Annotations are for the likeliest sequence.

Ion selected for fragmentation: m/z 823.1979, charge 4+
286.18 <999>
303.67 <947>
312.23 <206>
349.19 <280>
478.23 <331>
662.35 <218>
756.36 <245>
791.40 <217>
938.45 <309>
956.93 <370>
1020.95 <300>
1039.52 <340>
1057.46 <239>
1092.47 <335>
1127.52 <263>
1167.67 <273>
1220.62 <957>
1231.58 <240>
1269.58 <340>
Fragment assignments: y3 = 349.19 | y4 = 478.23 | y6 = 662.35 | y7 = 791.40 | y8 = 938.45 | y9 = 1039.52 | y11 = 1269.58 | b12 = 1167.67
Best candidate: GIKEGAANSILIKVNQIGTLTETFEAIEMAK (0.90)
Mods: none
Chemical formula: C145H245N37O47S
Theoretical neutral mass: 3288.7639 Da
Precursor mass error: -0.4 ppm
Matched intensity: 31%
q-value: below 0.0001
Precursor neutral mass: 3288.762 Da
Order not fixed by the main ion series: G1-I12, K13-L20, T21-E22, A26-I27, M29-K31

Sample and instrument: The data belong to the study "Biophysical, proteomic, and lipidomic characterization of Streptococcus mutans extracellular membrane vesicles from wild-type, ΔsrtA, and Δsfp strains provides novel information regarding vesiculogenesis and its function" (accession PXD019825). The sample analysed here came from Streptococcus mutans serotype C. Bligh and Dyer protein extraction, trypsin/Lys-C digestion, nanoLC on C18 with a 260 min gradient, Q Exactive HF Orbitrap, label-free, data-dependent acquisition. The sample: material: cytoplasmic membrane; medium: Terleckyj defined medium; genotype: wild type. The proteins underwent trypsin digestion. Measured on Q Exactive HF.